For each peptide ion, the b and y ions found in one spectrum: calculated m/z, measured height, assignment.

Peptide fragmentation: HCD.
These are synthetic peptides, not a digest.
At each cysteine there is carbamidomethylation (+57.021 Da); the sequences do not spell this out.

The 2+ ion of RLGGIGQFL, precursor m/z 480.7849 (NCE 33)
132.102 17 <y(1)>
249.163 1 <b(5)++>
270.192 1 <b(2)>
277.674 4 <b(6)++>
279.170 28 <y(2)>
327.214 1 <b(3)>
341.703 2 <b(7)++>
384.235 6 <b(4)>
415.238 2 <b(8)++>
497.319 27 <b(5)>
554.341 19 <b(6)>
682.399 100 <b(7)>
829.468 19 <b(8)>

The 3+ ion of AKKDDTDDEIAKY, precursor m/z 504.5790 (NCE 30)
182.081 80 <y(1)>
200.139 100 <b(2)>
279.648 16 <b(5)++>
310.176 67 <y(2)>
381.213 73 <y(3)>
387.685 82 <b(7)++>
445.199 88 <b(8)++>
494.297 68 <y(4)>
509.720 28 <b(9)++>
558.288 20 <b(5)>
566.262 21 <b(10)++>
623.340 36 <y(5)>
656.799 44 <y(11)++>
738.367 38 <y(6)>
774.363 23 <b(7)>
853.394 20 <y(7)>
1018.432 41 <b(9)>
1202.554 20 <b(11)>

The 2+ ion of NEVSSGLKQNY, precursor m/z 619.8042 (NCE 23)
182.081 14 <y(1)>
244.093 81 <b(2)>
296.124 12 <y(2)>
343.161 59 <b(3)>
424.183 6 <y(3)>
430.193 13 <b(4)>
472.246 2 <b(9)++>
498.261 7 <y(9)++>
517.225 2 <b(5)>
529.267 21 <b(10)++>
552.278 18 <y(4)>
562.783 2 <y(10)++>
574.247 2 <b(6)>
665.362 4 <y(5)>
722.383 18 <y(6)>
809.415 26 <y(7)>
815.426 6 <b(8)>
896.447 100 <y(8)>
943.484 17 <b(9)>
995.516 55 <y(9)>

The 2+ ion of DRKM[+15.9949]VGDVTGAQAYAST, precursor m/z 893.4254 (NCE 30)
272.135 21 <b(2)>
278.135 20 <y(3)>
400.230 9 <b(3)>
509.753 5 <b(9)++>
512.235 44 <y(5)>
538.264 8 <b(10)++>
547.266 9 <b(4)>
573.782 27 <b(11)++>
637.812 100 <b(12)++>
640.294 8 <y(6)>
646.334 15 <b(5)>
673.330 19 <b(13)++>
703.356 6 <b(6)>
711.331 14 <y(7)>
754.862 53 <b(14)++>
790.380 15 <b(15)++>
818.383 49 <b(7)>
835.912 7 <y(16)++>
917.451 30 <b(8)>
1018.499 17 <b(9)>
1075.520 12 <b(10)>
1146.557 38 <b(11)>
1274.616 41 <b(12)>
1508.716 10 <b(14)>